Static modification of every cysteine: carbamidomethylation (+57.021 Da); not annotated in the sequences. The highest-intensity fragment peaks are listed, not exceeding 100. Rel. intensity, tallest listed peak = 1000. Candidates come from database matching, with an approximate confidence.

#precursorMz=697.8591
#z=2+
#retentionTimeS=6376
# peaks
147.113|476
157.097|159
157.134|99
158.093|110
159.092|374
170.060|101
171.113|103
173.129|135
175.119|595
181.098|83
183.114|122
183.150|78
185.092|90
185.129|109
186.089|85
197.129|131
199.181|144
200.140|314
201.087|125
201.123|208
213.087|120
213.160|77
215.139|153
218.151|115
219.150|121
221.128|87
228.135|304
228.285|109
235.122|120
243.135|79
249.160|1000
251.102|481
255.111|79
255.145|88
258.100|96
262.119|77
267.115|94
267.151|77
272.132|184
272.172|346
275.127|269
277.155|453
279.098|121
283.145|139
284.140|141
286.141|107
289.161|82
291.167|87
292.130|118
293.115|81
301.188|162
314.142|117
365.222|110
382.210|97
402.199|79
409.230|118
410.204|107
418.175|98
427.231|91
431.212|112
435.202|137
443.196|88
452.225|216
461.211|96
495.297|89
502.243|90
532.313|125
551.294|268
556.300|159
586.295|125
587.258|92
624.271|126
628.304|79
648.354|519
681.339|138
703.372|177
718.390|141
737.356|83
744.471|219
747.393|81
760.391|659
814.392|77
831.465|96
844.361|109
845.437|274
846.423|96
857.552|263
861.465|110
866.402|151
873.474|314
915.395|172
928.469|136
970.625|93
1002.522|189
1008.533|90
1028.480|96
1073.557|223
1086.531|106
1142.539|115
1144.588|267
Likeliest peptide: VGETFNVPWFAK 0.99
Theoretical neutral mass: 1393.7030 Da
Precursor mass error: +0.4 ppm
Matched intensity: 17%
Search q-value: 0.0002
Observed mass: 1393.704 Da
Stretches of unproven order: V1-G2, N6-V7
Fragment ions: 147.11: y1 | 157.10: b2 | 159.09: imm(W) | 200.14: y2-H2O | 201.12: y2-NH3 | 218.15: y2 | 286.14: b3 | 365.22: y3 | 551.29: y4 | 648.35: y5 | 861.47: y7 | 1008.53: y8

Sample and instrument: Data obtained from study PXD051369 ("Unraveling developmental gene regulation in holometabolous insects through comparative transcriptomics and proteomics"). Sampled organism(s): Bombyx mori. Protease used: trypsin. Run on Orbitrap Exploris 480, fragmented with HCD.